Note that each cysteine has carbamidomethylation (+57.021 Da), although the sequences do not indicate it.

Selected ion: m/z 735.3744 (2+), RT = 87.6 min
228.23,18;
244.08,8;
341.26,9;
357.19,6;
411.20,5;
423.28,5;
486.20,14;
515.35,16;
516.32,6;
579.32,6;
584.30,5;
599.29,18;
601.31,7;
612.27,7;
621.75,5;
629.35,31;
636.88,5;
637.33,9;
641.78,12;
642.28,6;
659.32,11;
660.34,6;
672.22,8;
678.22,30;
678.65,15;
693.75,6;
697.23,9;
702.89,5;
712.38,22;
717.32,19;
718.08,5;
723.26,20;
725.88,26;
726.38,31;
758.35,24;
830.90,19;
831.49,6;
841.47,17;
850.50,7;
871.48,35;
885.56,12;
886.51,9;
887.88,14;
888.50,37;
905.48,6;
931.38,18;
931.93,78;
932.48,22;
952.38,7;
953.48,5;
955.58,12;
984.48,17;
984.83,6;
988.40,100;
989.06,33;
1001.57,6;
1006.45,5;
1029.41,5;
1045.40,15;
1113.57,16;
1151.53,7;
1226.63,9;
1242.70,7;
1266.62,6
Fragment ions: {"515.35": "y5", "629.35": "y6", "758.35": "y7", "871.48": "y8", "984.48": "y9", "1113.57": "y10", "1226.63": "y11", "678.22": "y12++", "244.08": "b2", "357.19": "b3", "486.20": "b4", "599.29": "b5", "712.38": "b6", "841.47": "b7", "955.58": "b8", "1151.53": "b10", "1266.62": "b11", "612.27": "y6-NH3", "726.38": "parent-H2O++", "516.32": "y5 M+1"}
Top candidate: DQLEILENPVDGK (0.99)
Chemical formula: C63H104N16O24
Calculated monoisotopic mass: 1468.7409 Da
Mass error: -4.5 ppm
Cleavages seen: 10 of 12
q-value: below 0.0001
Protein match: Uncharacterized protein (AB1Y20_020175, A0AB34JST7)

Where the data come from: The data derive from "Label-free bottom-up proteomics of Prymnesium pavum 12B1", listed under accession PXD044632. Sample from Prymnesium parvum. Conditions of this sample: strain: 12B1; material: lyophilized cell pellet; extract: tryptic peptides (urea/SDS lysate). The enzyme used for digestion was trypsin. Tandem mass spectra were obtained on Orbitrap Fusion by means of CID fragmentation. Low-resolution MS/MS; allow 0.5 m/z on fragment masses.